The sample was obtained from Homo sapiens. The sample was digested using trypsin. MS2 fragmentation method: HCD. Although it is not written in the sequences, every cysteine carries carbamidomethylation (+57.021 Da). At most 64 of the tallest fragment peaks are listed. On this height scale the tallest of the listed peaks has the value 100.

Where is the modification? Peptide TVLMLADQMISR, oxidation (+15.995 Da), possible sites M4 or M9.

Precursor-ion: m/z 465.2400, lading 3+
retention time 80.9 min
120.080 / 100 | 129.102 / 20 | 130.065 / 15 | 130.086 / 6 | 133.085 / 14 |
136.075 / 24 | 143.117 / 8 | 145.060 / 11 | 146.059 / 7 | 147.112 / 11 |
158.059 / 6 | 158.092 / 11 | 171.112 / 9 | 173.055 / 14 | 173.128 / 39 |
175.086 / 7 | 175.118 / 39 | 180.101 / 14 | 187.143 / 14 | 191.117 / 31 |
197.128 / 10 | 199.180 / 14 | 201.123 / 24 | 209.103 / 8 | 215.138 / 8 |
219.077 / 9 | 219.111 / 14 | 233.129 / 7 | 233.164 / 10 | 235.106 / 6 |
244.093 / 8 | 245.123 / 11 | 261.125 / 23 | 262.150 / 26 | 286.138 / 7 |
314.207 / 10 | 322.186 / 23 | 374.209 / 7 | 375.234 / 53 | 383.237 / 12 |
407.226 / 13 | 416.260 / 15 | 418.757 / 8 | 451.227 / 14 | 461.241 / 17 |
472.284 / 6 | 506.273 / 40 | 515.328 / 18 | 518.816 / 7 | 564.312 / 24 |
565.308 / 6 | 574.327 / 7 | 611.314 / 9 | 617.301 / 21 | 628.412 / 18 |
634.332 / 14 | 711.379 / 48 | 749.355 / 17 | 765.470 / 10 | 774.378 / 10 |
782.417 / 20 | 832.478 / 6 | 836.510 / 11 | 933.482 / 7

M4 fits b4 at 461.241, y4 at 506.273 and y6 at 749.355; the alternative, M9, fails to. The modified residue is M4: TVLM[Oxidation]LADQMISR.

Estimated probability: 0.99
Peak assignments: 375.23 is y3; 506.27 is y4; 173.13 is a2; 175.12 is y1; 262.15 is y2; 201.12 is b2; 617.30 is y5-NH3; 461.24 is b4; 749.36 is y6; 634.33 is y5; 158.09 is y1-NH3; 245.12 is y2-NH3; 314.21 is b3; 574.33 is b5; 374.21 is internal-LM[Oxidation]L; 933.48 is y8